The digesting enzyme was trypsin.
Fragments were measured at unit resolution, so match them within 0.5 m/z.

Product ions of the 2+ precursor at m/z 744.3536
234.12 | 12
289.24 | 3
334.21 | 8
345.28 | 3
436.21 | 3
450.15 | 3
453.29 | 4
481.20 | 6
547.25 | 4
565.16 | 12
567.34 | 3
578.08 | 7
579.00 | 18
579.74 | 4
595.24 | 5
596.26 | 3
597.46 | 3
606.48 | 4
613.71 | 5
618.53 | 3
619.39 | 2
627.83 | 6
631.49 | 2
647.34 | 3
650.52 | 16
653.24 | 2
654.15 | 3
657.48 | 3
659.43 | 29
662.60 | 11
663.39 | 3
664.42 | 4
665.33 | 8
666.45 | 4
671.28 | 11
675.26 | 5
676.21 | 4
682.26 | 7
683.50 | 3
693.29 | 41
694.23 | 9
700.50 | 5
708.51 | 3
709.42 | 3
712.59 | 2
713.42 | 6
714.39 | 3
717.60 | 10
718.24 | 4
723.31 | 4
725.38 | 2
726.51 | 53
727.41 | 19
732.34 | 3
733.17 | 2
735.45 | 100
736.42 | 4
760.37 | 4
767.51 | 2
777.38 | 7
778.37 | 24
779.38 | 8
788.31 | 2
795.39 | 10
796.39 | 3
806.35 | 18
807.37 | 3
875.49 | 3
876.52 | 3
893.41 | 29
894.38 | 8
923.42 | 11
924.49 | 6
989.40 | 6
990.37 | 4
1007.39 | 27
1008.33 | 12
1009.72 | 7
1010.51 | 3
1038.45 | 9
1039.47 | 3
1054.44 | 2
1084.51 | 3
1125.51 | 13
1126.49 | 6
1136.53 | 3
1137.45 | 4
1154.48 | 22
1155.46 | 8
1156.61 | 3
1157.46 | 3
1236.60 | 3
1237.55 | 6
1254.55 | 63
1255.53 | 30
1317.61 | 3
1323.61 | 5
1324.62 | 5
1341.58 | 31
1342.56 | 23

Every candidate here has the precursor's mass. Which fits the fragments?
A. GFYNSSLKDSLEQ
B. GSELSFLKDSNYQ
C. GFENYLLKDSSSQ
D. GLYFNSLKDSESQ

D fits best. A count of matched b and y ions gives 3 for A, 2 for B, 8 for C and 23 for D.

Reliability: very strong, 99%
Fragment matches: y2+ (234.12); b3+ (334.21); y4+ (450.15); b4+ (481.20); y5-H2O+ (547.25); y5+ (565.16); a5+ (567.34); b5+ (595.24); y11++ (659.43); b6-NH3+ (665.33); b6-NH3+ 13C (666.45); b12++ (671.28); y6-H2O+ (675.26); b6+ (682.26); y6+ (693.29); y6+ 13C (694.23); prec-H2O++ (735.45); b7-H2O+ (777.38); b7-NH3+ (778.37); b7-NH3+ 13C (779.38); y7-H2O+ (788.31); b7+ (795.39); b7+ 13C (796.39); y7+ (806.35); y7+ 13C (807.37); y8+ (893.41); y8+ 13C (894.38); b8+ (923.42); b8+ 13C (924.49); y9-H2O+ (989.40); y9+ (1007.39); y9+ 13C (1008.33); b9+ (1038.45); b9+ 13C (1039.47); b10+ (1125.51); b10+ 13C (1126.49); y10-H2O+ (1136.53); y10-NH3+ (1137.45); y10+ (1154.48); y10+ 13C (1155.46); b11-H2O+ (1236.60); b11-NH3+ (1237.55); b11+ (1254.55); b11+ 13C (1255.53); y11+ (1317.61); b12-H2O+ (1323.61); b12+ (1341.58); b12+ 13C (1342.56)